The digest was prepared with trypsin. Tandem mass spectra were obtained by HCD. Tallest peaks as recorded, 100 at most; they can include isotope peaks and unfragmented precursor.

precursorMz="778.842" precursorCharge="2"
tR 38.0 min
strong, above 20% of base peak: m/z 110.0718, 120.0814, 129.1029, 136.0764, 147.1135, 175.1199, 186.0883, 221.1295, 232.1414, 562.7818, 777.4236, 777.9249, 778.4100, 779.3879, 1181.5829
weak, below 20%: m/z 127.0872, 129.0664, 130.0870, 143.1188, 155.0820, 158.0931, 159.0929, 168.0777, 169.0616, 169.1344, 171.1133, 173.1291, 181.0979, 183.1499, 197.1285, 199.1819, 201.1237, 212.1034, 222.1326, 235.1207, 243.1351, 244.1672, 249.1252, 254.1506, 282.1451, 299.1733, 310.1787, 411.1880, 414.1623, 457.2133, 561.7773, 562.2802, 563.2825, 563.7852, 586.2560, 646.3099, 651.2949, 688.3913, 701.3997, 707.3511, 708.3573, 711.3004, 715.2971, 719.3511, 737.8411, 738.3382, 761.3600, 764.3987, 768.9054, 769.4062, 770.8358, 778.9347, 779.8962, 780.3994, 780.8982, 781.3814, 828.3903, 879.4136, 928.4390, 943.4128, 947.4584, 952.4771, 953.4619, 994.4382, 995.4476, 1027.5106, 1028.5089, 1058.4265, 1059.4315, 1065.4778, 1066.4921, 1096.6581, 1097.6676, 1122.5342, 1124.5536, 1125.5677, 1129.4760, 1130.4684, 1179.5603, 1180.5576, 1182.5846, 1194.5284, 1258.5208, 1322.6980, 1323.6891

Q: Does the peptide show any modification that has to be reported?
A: Yes, list oxidation on M11.

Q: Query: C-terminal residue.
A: Residue: lysine (K).

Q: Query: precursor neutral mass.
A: Multiplying (m/z − 1.00728) by 2 gives a neutral mass of 1555.669 Da.

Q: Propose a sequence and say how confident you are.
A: QGLEADDLEEM(+15.99)YK
Reliability: 99%

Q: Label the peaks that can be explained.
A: y_1 +K = 147.1135; y_2 +Y = 310.1787; y_3 +M(+15.99) = 457.2133; y_4 +E = 586.2560; y_5 +E = 715.2971; y_6 +L = 828.3903; y_7 +D = 943.4128; y_9 +AD = 1129.4760; y_10 +E = 1258.5208; b_2 +QG = 186.0883; b_3 +L = 299.1733; y_1-H2O = 129.1029; y_1-NH3 = 130.0870; y_7-CH4SO = 879.4136; y_8-CH4SO = 994.4382; y_9-CH4SO = 1065.4778; y_10-CH4SO = 1194.5284; b_2-H2O = 168.0777; b_2-NH3 = 169.0616; b_3-NH3 = 282.1451; b_4-NH3 = 411.1880; b_7-H2O = 711.3004; a_2 = 158.0931; imm Y = 136.0764; y_8-CH4SO iso1 = 995.4476

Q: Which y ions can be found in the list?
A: y1, y2, y3, y4, y5, y6, y7, y9 and y10.

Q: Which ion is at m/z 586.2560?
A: Identity of m/z 586.2560: y_4 - the last 4 residues (EMYK), charge 1+.